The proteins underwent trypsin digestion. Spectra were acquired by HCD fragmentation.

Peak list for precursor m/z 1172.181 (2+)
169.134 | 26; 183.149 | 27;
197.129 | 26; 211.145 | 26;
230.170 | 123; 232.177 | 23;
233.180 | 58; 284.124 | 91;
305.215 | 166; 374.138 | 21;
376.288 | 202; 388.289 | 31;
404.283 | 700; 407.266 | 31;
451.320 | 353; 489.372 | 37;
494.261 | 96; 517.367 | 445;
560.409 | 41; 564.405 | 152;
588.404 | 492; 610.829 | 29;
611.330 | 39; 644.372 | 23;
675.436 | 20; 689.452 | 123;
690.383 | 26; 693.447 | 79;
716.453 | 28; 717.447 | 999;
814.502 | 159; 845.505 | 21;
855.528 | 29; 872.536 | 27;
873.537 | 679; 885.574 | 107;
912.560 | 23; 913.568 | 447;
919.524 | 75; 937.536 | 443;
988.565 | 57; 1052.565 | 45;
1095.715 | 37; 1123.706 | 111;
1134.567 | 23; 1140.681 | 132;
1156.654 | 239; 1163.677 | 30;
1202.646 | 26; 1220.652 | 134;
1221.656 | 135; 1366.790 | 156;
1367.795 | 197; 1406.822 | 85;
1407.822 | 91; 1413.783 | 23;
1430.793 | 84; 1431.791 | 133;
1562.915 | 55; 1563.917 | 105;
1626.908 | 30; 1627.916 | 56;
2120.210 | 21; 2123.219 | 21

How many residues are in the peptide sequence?
The peptide has 16 residues.

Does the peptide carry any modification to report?
Yes. Modification(s): a TMTpro tag on the N-terminus, oxidation on M13 and a TMTpro tag on K16.

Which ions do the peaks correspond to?
y1 +K[+304.2071] (451.320); y2 +L (564.405); y3 +E (693.447); y5 +PM[+15.9949] (937.536); y6 +D (1052.565); y8 +PA (1220.652); y8^2 (610.829); y10 +PL (1430.793); y12 +PV (1626.908); b1 +[+304.2071]-V (404.283); b2 +L (517.367); b3 +A (588.404); b4 +E (717.447); b5 +P (814.502); b6 +V (913.568); b8 +PL (1123.706); b11 +PAD (1406.822); y3-H2O (675.436); y5-CH4SO (873.537); y5-H2O (919.524); y6-CH4SO (988.565); y8-CH4SO (1156.654); y8-H2O (1202.646); y10-CH4SO (1366.790); y12-CH4SO (1562.915); a1 (376.288); a2 (489.372); a3 (560.409); a4 (689.452); a6 (885.574); a8 (1095.715); int. PV-CO (169.134); int. PL-CO (183.149); int. PV (197.129); int. PL (211.145); int. PAD (284.124); int. PM[+15.9949]E (374.138); int. PVPL (407.266); int. PLPAD (494.261); cleaved tag (305.215); y8^2+i (611.330); y8+i (1221.656); y10-CH4SO+i (1367.795); b11+i (1407.822); y10+i (1431.791); y12+i (1627.916)

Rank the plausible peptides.
[+304.2071]-VLAEPVPLPADPM[+15.9949]ELK[+304.2071]
Match probability: 0.99